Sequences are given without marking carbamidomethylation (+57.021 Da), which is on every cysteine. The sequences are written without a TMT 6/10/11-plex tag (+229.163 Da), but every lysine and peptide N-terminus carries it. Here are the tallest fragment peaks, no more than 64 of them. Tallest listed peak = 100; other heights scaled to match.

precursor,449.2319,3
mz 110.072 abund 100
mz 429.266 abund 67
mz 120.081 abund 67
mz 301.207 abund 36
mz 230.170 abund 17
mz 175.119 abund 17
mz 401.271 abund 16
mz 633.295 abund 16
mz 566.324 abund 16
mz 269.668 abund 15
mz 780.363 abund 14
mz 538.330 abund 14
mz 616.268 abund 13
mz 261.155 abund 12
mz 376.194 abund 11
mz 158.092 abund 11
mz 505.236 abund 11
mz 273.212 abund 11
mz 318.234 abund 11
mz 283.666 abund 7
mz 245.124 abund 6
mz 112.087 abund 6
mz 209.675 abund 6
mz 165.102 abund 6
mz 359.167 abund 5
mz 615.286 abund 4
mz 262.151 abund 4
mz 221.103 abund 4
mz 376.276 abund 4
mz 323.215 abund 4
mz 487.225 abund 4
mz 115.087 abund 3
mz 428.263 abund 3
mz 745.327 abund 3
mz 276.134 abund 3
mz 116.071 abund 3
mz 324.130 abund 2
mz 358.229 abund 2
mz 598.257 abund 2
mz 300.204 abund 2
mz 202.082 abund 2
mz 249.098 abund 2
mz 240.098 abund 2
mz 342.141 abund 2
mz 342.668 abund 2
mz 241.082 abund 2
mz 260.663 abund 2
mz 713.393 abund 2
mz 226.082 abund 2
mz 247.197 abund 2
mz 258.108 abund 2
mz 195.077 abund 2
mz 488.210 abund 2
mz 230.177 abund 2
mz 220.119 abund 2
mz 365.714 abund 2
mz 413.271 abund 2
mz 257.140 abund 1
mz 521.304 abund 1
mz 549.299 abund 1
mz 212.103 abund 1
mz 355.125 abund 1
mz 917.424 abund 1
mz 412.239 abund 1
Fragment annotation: 175.119 -> y1, 262.151 -> y2, 376.194 -> y3, 505.236 -> y4, 633.295 -> y5, 780.363 -> y6, 917.424 -> y7, 301.207 -> b1, 429.266 -> b2, 566.324 -> b3, 283.666 -> b3(2+), 713.393 -> b4, 158.092 -> y1-NH3, 245.124 -> y2-NH3, 359.167 -> y3-NH3, 487.225 -> y4-H2O, 488.210 -> y4-NH3, 615.286 -> y5-H2O, 616.268 -> y5-NH3, 412.239 -> b2-NH3, 549.299 -> b3-NH3, 273.212 -> a1, 401.271 -> a2, 538.330 -> a3, 202.082 -> NS internal, 240.098 -> QE-H2O internal, 258.108 -> QE internal, 276.134 -> FQ internal, 110.072 -> H immonium, 112.087 -> R-NH3 immonium, 120.081 -> F immonium, 230.170 -> whole tag
Plausible peptides:
* AQHFQENSR (99%)
Precursor mass error: +0.1 ppm; Bonds covered: 8 of 8; Protein's organism: Homo sapiens; Precursor neutral mass: 1344.674 Da

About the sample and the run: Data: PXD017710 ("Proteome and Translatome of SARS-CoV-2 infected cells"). The sample was sourced from Homo sapiens. Conditions of this sample: run type: fraction series; material: cells; fraction: 3. Enzymatic digestion was performed using trypsin. MS/MS on Q Exactive HF, fragmentation by HCD.